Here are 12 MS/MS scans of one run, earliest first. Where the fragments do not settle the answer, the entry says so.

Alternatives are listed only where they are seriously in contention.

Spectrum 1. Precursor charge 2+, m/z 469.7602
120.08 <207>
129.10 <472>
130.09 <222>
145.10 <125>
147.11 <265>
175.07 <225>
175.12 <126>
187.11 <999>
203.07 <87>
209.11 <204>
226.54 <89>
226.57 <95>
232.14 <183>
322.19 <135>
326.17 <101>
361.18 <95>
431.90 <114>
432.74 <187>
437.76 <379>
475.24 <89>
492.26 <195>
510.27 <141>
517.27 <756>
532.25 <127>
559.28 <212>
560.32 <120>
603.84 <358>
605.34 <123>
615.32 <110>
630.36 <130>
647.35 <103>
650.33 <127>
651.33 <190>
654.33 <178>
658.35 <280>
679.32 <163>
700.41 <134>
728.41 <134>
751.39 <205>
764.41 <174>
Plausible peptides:
#1 IRDM[Oxidation]FLK, probability 90%
Precursor mass error: +0.3 ppm | Explained intensity: 27% | Backbone bonds with an ion: 3 of 6 | Protein match: 2-oxoacid:acceptor oxidoreductase, gamma subunit, pyruvate/2-ketoisovalerate family (Ferpe_1203, H9UCP8) | Taxon: Fervidobacterium pennivorans
Peak labels: {"y(1)+": 147.11, "b(4)+": 532.25, "b(5)+": 679.32, "y(1)-H2O+": 129.10, "y(1)-NH3+": 130.09, "y(5)-H2O+": 651.33, "b(5)-CH4SO+": 615.32, "b(6)-CH4SO+": 728.41, "precursor-CH4SO++": 437.76, "F immonium": 120.08}
Further peaks fit a co-eluting peptide: DSSLRVPHGVEGR, charge 3, m/z 470.25; its peaks: y(1)+ 175.12, b(2)+ 203.07, y(2)+ 232.14, y(3)+ 361.18, y(5)+ 517.27, b(5)+ 559.28, y(6)+ 654.33, b(6)+ 658.35, y(7)+ 751.39

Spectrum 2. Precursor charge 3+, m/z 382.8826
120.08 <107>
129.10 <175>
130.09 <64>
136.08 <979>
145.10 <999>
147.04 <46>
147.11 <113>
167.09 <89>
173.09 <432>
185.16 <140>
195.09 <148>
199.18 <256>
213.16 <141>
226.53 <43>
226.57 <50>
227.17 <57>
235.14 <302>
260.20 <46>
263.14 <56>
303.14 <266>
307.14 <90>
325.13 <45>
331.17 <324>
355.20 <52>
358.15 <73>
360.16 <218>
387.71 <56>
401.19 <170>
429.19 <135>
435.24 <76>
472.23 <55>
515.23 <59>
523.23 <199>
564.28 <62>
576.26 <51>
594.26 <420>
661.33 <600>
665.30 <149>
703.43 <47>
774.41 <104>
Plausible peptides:
#1 ISDQDLSKIK, probability 90%
Precursor mass error: -2.8 ppm | Explained intensity: 6% | Backbone bonds with an ion: 3 of 9 | Protein match: Acyl carrier protein (acpP, H9UBW2) | Taxon: Fervidobacterium pennivorans
Peak labels: {"y(1)+": 147.11, "y(2)+": 260.20, "y(6)+": 703.43, "y(1)-H2O+": 129.10, "y(1)-NH3+": 130.09}
Further peaks fit a co-eluting peptide: YVIIPEKC[Carbamidomethyl]K, charge 3, m/z 383.88; its peaks: b(2)+ 263.14, y(2)+ 307.14, y(3)+ 435.24, y(4)+ 564.28, y(5)+ 661.33, y(6)+ 774.41

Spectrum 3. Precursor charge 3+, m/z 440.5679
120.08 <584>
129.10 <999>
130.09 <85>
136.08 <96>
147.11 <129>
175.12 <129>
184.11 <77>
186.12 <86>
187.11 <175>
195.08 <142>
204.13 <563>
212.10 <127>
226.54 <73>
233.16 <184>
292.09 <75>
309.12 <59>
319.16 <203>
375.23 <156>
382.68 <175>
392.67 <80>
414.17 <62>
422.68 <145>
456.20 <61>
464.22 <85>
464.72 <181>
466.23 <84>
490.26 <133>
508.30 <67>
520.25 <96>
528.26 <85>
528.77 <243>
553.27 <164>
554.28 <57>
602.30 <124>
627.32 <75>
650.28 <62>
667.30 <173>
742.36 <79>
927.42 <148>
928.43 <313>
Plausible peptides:
#1 [Gln->pyro-Glu]-QQIEAMKHVPR, probability 90%
Precursor mass error: +0.2 ppm | Explained intensity: 10% | Backbone bonds with an ion: 4 of 10 | Protein match: Pyruvate synthase subunit PorA (Ferpe_1201, H9UCP6) | Taxon: Fervidobacterium pennivorans
Peak labels: {"y(1)+": 175.12, "y(3)++": 186.12, "y(4)+": 508.30, "b(5)+": 553.27, "b(8)-H2O++": 466.23, "a(2)+": 212.10}

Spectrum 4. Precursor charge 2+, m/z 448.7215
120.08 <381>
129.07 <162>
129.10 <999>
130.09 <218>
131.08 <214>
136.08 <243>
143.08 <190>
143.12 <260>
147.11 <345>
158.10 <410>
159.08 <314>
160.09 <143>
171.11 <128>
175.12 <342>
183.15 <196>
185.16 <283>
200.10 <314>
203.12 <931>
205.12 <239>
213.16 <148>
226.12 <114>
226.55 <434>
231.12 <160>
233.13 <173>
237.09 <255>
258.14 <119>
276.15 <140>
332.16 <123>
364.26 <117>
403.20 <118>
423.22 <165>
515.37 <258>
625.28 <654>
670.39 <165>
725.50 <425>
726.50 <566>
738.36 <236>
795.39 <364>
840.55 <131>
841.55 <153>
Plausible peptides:
#1 TGISDFEK, probability 99%
Precursor mass error: -0.3 ppm | Explained intensity: 37% | Backbone bonds with an ion: 6 of 7 | Protein match: Carbohydrate ABC transporter substrate-binding protein, CUT1 family (Ferpe_1239, H9UCT4) | Taxon: Fervidobacterium pennivorans
Peak labels: {"y(1)+": 147.11, "y(2)+": 276.15, "y(3)+": 423.22, "y(5)+": 625.28, "y(6)+": 738.36, "y(7)+": 795.39, "b(2)+": 159.08, "y(1)-H2O+": 129.10, "y(1)-NH3+": 130.09, "y(2)-H2O+": 258.14, "a(2)+": 131.08, "F immonium": 120.08}

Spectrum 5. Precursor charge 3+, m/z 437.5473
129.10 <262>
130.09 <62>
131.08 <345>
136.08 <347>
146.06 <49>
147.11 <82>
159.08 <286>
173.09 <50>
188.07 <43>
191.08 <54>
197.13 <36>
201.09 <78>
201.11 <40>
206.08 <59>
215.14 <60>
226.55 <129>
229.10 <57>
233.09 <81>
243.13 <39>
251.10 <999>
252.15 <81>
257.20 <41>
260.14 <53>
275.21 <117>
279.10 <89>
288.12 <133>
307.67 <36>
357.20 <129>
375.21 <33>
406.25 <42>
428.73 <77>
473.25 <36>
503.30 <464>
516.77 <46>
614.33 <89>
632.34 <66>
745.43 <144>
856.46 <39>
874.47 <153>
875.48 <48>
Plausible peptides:
#1 DYSAELEPMKK, probability 99%
Precursor mass error: -1.8 ppm | Explained intensity: 90% | Backbone bonds with an ion: 9 of 10 | Protein match: Uncharacterized protein (Ferpe_1343, H9UD27) | Taxon: Fervidobacterium pennivorans
Peak labels: {"y(1)+": 147.11, "y(2)+": 275.21, "y(3)+": 406.25, "y(4)+": 503.30, "y(4)++": 252.15, "y(5)+": 632.34, "y(6)+": 745.43, "y(7)+": 874.47, "y(8)++": 473.25, "y(9)++": 516.77, "b(2)+": 279.10, "y(1)-H2O+": 129.10, "y(1)-NH3+": 130.09, "y(2)-H2O+": 257.20, "y(5)-H2O+": 614.33, "y(5)-H2O++": 307.67, "y(7)-H2O+": 856.46, "y(7)-H2O++": 428.73, "a(2)+": 251.10, "internal-SA-CO": 131.08, "internal-SA": 159.08, "internal-AE-CO": 173.09, "internal-AE": 201.09, "internal-PM-CO": 201.11, "internal-EL-CO": 215.14, "internal-PM": 229.10, "internal-EL": 243.13, "internal-MK": 260.14, "internal-SAE": 288.12, "internal-PMK": 357.20, "Y immonium": 136.08}

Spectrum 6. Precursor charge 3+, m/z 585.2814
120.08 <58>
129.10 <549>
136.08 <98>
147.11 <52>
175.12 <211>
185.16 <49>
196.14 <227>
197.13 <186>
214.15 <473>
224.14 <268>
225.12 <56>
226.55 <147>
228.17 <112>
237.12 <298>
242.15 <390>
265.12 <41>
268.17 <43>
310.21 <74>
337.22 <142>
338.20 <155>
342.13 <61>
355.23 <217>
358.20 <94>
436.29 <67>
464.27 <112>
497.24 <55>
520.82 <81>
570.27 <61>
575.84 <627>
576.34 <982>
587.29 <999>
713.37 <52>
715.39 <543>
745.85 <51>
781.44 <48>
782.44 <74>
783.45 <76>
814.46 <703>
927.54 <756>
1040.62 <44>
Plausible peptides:
#1 TYPEDLKEQVDAAM[Oxidation]K, probability 60%
Peak labels: {"y(1)+": 147.11, "y(13)+++": 497.24, "b(2)+": 265.12, "y(1)-H2O+": 129.10, "a(2)+": 237.12, "Y immonium": 136.08}

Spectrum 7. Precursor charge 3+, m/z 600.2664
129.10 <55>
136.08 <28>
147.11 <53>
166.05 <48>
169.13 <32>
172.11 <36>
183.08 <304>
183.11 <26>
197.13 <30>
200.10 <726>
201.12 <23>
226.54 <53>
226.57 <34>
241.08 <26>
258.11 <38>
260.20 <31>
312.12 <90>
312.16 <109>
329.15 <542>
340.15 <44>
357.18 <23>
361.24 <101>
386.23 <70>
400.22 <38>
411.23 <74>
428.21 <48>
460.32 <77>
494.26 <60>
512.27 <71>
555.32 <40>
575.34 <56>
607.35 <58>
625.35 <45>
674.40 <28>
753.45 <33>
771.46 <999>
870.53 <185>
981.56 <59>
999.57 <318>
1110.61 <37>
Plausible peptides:
#1 YHFFVDPNC[Carbamidomethyl]TDAQGK, probability 60%
Peak labels: {"y(1)+": 147.11, "y(1)-H2O+": 129.10, "Y immonium": 136.08}

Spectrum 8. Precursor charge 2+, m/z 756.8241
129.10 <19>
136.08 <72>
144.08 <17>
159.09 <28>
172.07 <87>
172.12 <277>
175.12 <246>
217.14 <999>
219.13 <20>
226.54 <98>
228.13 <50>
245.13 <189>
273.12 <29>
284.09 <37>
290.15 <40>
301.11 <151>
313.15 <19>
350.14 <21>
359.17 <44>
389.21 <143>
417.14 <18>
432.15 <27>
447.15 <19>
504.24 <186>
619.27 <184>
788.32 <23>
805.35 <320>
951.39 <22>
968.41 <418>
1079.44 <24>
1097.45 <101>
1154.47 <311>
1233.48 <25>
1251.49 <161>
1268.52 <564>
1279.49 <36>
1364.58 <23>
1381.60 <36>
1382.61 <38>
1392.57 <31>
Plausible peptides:
#1 MINGEYWDDVDR, probability 99%
Precursor mass error: -1.0 ppm | Explained intensity: 88% | Backbone bonds with an ion: 11 of 11 | Protein match: D-ornithine 4,5-aminomutase S subunit (Ferpe_1993, H9UEU8) | Taxon: Fervidobacterium pennivorans
Peak labels: {"y(1)+": 175.12, "y(2)+": 290.15, "y(3)+": 389.21, "y(4)+": 504.24, "y(5)+": 619.27, "y(6)+": 805.35, "y(7)+": 968.41, "y(8)+": 1097.45, "y(9)+": 1154.47, "y(10)+": 1268.52, "y(11)+": 1381.60, "b(2)+": 245.13, "b(3)+": 359.17, "y(2)-NH3+": 273.12, "y(6)-NH3+": 788.32, "y(7)-NH3+": 951.39, "y(8)-H2O+": 1079.44, "y(10)-NH3+": 1251.49, "y(11)-NH3+": 1364.58, "a(2)+": 217.14, "internal-NG-CO": 144.08, "internal-NG": 172.07, "internal-IN": 228.13, "internal-NGE": 301.11, "internal-WDD": 417.14, "Y immonium": 136.08, "W immonium": 159.09, "y(11)+ M+1": 1382.61}

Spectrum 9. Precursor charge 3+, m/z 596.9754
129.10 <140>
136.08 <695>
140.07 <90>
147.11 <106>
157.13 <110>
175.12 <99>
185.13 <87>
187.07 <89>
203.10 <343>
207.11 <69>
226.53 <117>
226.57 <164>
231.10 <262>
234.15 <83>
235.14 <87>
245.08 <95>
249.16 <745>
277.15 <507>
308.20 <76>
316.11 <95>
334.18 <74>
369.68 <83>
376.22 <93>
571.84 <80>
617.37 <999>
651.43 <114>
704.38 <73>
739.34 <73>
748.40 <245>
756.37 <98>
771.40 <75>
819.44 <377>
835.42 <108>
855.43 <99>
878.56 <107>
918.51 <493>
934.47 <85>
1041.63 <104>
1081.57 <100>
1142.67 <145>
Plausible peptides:
#1 QDIRNEVVMEIVESK, probability 90%
Precursor mass error: -2.4 ppm | Explained intensity: 11% | Backbone bonds with an ion: 6 of 14 | Protein match: Trigger factor (Ferpe_1386, H9UD67) | Taxon: Fervidobacterium pennivorans
Peak labels: {"y(1)+": 147.11, "y(2)+": 234.15, "y(6)+": 704.38, "y(7)+": 835.42, "b(6)+": 756.37, "b(7)+": 855.43, "y(1)-H2O+": 129.10, "b(6)-NH3+": 739.34, "b(6)-H2O++": 369.68}
Further peaks fit a co-eluting peptide: IYVAMPPLYK, charge 2, m/z 597.83; its peaks: b(2)+ 277.15, b(3)+ 376.22, y(5)+ 617.37, y(6)+ 748.40, y(7)+ 819.44, y(8)+ 918.51, y(9)+ 1081.57

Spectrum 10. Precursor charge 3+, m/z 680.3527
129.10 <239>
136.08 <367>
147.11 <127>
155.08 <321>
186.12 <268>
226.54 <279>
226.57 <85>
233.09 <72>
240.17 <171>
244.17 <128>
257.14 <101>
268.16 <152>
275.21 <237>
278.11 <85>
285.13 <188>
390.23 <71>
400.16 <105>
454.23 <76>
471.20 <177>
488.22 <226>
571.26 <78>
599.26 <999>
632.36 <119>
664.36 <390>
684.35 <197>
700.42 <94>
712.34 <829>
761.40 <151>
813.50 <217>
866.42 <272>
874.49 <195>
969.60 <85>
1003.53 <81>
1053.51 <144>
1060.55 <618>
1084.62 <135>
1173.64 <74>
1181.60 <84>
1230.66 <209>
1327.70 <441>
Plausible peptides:
#1 HFDAQIPGIGELEELDKK, probability 99%
Precursor mass error: -0.4 ppm | Explained intensity: 73% | Backbone bonds with an ion: 15 of 17 | Protein match: Methionine--tRNA ligase (metG, H9UC66) | Taxon: Fervidobacterium pennivorans
Peak labels: {"y(1)+": 147.11, "y(2)+": 275.21, "y(3)+": 390.23, "y(5)+": 632.36, "y(6)+": 761.40, "y(7)+": 874.49, "y(8)+": 1003.53, "y(9)+": 1060.55, "y(10)+": 1173.64, "y(11)+": 1230.66, "y(12)+": 1327.70, "y(12)++": 664.36, "b(2)+": 285.13, "b(3)+": 400.16, "b(4)+": 471.20, "b(5)+": 599.26, "b(6)+": 712.34, "b(8)+": 866.42, "y(1)-H2O+": 129.10, "a(2)+": 257.14, "a(5)+": 571.26, "a(6)+": 684.35, "internal-PG": 155.08, "internal-IPG": 268.16, "internal-PGIGE": 454.23}

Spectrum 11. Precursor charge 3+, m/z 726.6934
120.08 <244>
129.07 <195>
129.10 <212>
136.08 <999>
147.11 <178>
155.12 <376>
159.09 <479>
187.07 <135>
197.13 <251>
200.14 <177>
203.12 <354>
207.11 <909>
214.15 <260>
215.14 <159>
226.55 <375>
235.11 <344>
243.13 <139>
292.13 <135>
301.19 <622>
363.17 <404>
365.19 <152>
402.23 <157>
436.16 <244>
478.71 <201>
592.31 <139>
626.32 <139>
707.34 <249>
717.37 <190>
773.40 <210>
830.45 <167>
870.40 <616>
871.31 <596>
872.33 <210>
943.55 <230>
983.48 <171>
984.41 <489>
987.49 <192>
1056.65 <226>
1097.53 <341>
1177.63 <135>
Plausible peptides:
#1 VMNTSTTHESFIINEIWR, probability 60%
Peak labels: {"y(5)+": 717.37, "y(6)+": 830.45, "y(7)+": 943.55, "y(9)+": 1177.63, "b(9)-NH3+": 984.41, "a(2)+": 203.12, "F immonium": 120.08, "W immonium": 159.09}

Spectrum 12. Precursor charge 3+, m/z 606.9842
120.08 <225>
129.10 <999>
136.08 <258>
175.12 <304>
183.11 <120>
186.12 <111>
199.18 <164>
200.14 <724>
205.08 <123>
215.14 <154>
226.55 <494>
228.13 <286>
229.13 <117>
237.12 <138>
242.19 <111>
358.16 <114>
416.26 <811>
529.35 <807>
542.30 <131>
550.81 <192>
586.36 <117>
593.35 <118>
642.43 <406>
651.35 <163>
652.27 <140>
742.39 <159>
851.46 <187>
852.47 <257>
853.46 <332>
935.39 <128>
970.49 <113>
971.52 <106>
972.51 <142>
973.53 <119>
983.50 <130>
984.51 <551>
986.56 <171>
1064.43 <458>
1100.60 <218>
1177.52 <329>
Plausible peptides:
#1 TYYHSPADELILGLAR, probability 90%
Precursor mass error: -0.2 ppm | Explained intensity: 37% | Backbone bonds with an ion: 7 of 15 | Protein match: Zc3h12a-like Ribonuclease domain protein (Ferpe_0600, H9UB37) | Taxon: Fervidobacterium pennivorans
Peak labels: {"y(1)+": 175.12, "y(4)+": 416.26, "y(5)+": 529.35, "y(6)+": 642.43, "b(5)+": 652.27, "b(8)+": 935.39, "b(9)+": 1064.43, "b(10)+": 1177.52, "y(2)-NH3+": 229.13, "a(2)+": 237.12, "internal-DEL": 358.16, "Y immonium": 136.08}

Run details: Source organism: Fervidobacterium pennivorans DSM 9078. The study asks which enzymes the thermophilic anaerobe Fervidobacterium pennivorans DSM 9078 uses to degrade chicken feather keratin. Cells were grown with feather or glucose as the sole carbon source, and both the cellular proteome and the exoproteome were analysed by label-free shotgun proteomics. The sample: strain: DSM 9078; genome: CP003260. Protease for the digest: trypsin. Instrument for these spectra: Orbitrap Exploris 480.